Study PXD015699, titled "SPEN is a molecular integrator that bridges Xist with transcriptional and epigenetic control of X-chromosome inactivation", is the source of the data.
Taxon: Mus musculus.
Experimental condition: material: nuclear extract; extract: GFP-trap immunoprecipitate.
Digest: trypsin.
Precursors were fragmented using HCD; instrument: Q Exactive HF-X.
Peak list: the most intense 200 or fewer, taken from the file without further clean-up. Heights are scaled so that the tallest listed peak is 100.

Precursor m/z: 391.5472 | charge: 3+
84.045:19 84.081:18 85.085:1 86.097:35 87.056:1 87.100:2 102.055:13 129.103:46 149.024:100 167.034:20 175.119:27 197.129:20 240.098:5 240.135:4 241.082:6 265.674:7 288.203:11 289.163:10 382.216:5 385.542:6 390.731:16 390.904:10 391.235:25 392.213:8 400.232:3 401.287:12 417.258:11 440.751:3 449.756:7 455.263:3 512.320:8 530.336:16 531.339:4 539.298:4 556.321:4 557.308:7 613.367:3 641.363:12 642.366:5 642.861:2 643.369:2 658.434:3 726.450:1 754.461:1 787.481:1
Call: QEQEKELLR (99%)
PTMs: none
Chemical formula: C49H85N15O18
Calculated monoisotopic mass: 1171.6197 Da
Error: +0.1 ppm
Intensity explained: 38%
Cleavages seen: 6 of 8
Protein: RNA polymerase-associated protein CTR9 homolog (Ctr9, Q62018)
Neutral mass: 1171.620 Da
Residues the ladder does not order: Q1-Q3
Peak assignments: Imm-E-H2O at 84.05 | Imm-K-NH3 at 84.08 | Imm-K-NH3 iso1 at 85.09 | Imm-L/I at 86.10 | Imm-L/I iso1 at 87.10 | Imm-E at 102.06 | y1 at 175.12 | b2-H2O at 240.10 | b2-NH3 at 241.08 | y4²⁺ at 265.67 | y2 at 288.20 | parent-H2O³⁺ at 385.54 | y3 at 401.29 | y7-NH3²⁺ at 449.76 | y4-H2O at 512.32 | y4 at 530.34 | y4 iso1 at 531.34 | y5 at 658.43 | y6 at 787.48